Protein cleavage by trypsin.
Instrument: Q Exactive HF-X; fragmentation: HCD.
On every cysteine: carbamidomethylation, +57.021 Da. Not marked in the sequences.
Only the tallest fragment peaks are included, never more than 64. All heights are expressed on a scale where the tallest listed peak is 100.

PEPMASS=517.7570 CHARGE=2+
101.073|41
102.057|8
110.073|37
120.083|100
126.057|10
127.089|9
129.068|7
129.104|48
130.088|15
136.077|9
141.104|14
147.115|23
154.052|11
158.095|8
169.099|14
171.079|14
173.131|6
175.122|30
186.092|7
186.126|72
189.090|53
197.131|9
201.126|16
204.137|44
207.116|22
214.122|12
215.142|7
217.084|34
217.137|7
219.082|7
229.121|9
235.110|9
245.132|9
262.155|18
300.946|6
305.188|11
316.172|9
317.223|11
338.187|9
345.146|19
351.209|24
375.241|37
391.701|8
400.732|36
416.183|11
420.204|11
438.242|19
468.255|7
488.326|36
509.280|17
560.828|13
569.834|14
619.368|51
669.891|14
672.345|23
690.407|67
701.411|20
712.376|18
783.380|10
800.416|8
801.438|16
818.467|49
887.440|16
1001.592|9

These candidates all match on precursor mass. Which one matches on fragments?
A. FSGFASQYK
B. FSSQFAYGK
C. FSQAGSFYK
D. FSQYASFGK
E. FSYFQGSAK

D, namely FSQYASFGK.

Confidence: 99%
Peak assignments: imm. Q at 101.073, imm. F at 120.083, y1-H2O at 129.104, y1-NH3 at 130.088, imm. Y at 136.077, y1 at 147.115, y2-H2O at 186.126, y2 at 204.137, a2 at 207.116, b2 at 235.110, y3 at 351.209, y7-H2O^2 at 391.701, y4 at 438.242, y5 at 509.280, y6 at 672.345, y7-NH3 at 783.380, y8 at 887.440